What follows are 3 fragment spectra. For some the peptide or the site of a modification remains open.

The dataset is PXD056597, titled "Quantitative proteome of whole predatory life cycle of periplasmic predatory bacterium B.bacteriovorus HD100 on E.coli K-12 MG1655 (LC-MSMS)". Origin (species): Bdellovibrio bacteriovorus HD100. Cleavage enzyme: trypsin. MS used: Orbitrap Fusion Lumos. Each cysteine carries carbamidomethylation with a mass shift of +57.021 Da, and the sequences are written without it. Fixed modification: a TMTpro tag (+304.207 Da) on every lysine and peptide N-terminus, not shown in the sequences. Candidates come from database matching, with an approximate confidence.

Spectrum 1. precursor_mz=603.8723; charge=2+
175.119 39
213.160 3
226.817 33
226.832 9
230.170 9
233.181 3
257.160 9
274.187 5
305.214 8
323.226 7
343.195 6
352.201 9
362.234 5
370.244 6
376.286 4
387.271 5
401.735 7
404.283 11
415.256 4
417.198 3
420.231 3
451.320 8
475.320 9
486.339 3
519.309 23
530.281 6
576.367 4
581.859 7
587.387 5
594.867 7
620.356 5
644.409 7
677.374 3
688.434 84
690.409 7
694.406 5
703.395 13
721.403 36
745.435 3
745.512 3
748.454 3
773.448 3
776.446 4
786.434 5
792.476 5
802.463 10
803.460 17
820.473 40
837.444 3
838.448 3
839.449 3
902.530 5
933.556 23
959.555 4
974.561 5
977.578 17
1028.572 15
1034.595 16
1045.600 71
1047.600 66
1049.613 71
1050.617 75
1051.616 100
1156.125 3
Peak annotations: 175.119 -> y1, 274.187 -> y2, 387.271 -> y3, 486.339 -> y4, 587.387 -> y5, 688.434 -> y6, 803.460 -> y7, 404.283 -> b1, 519.309 -> b2, 620.356 -> b3, 721.403 -> b4, 820.473 -> b5, 933.556 -> b6, 257.160 -> y2-NH3, 370.244 -> y3-NH3, 786.434 -> y7-NH3, 703.395 -> b4-H2O, 802.463 -> b5-H2O, 376.286 -> a1, 792.476 -> a5, 594.867 -> precursor-H2O²⁺, 415.256 -> int(TTVL), 417.198 -> int(DTTV), 305.214 -> cleaved tag
Suggested sequence: VDTTVLVR
Posterior probability: 0.99
Calculated monoisotopic mass: 1205.7304 Da
Precursor error: -0.3 ppm

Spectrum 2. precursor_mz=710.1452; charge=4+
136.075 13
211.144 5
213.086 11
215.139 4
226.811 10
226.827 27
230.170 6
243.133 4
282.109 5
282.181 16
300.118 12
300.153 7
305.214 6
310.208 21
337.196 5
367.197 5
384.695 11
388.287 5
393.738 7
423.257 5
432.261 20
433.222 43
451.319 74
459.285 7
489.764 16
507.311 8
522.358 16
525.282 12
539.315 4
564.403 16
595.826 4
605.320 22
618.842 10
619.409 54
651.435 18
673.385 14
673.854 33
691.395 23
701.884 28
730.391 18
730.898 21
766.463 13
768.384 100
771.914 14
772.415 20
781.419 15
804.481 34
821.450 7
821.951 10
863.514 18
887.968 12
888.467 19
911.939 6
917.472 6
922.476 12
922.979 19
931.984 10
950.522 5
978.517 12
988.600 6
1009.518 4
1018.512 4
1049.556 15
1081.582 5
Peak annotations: 451.319 -> y1, 564.403 -> y2, 651.435 -> y3, 766.463 -> y4, 863.514 -> y5, 432.261 -> y5²⁺, 539.315 -> b2, 1081.582 -> b7, 673.854 -> b9²⁺, 730.391 -> b10²⁺, 887.968 -> b13²⁺, 423.257 -> y5-H2O²⁺, 771.914 -> b11-H2O²⁺, 821.450 -> b12-H2O²⁺, 922.476 -> b14-H2O²⁺, 282.109 -> int(PDS-H2O), 300.118 -> int(PDS), 305.214 -> cleaved tag, 730.898 -> b10²⁺ M+1, 772.415 -> b11-H2O²⁺ M+1, 821.951 -> b12-H2O²⁺ M+1, 888.467 -> b13²⁺ M+1, 922.979 -> b14-H2O²⁺ M+1
Suggested sequence: SFIVENSHQITVDSLPDSIK
Posterior probability: 0.99
Calculated monoisotopic mass: 2836.5468 Da
Precursor error: +1.7 ppm

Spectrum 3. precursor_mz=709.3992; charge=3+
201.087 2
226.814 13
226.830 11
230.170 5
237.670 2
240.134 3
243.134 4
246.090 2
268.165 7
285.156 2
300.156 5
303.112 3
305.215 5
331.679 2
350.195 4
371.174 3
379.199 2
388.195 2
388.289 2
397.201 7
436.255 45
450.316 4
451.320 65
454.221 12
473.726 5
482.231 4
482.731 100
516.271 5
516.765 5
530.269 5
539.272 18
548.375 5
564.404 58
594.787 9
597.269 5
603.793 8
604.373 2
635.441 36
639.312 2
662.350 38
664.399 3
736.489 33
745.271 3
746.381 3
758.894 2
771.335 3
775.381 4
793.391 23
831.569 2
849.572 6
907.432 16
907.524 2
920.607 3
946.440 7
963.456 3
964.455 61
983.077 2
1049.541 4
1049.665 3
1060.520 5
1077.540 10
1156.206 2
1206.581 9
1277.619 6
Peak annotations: 451.320 -> y1, 564.404 -> y2, 635.441 -> y3, 736.489 -> y4, 849.572 -> y5, 920.607 -> y6, 436.255 -> b1, 662.350 -> b3, 793.391 -> b4, 907.432 -> b5, 964.455 -> b6, 1077.540 -> b7, 1206.581 -> b8, 1277.619 -> b9, 831.569 -> y5-H2O, 775.381 -> b4-H2O, 946.440 -> b6-H2O, 1060.520 -> b7-NH3, 1049.541 -> a7, 201.087 -> int(EA), 243.134 -> int(LE), 246.090 -> int(MN), 285.156 -> int(NGL), 300.156 -> int(GLE), 303.112 -> int(MNG), 305.215 -> cleaved tag
Suggested sequence: MPEMNGLEALTAIK
Posterior probability: 0.65
Not ruled out: MPEMNGIEALTAIK, probability 0.35
Leucine and isoleucine cannot be told apart here.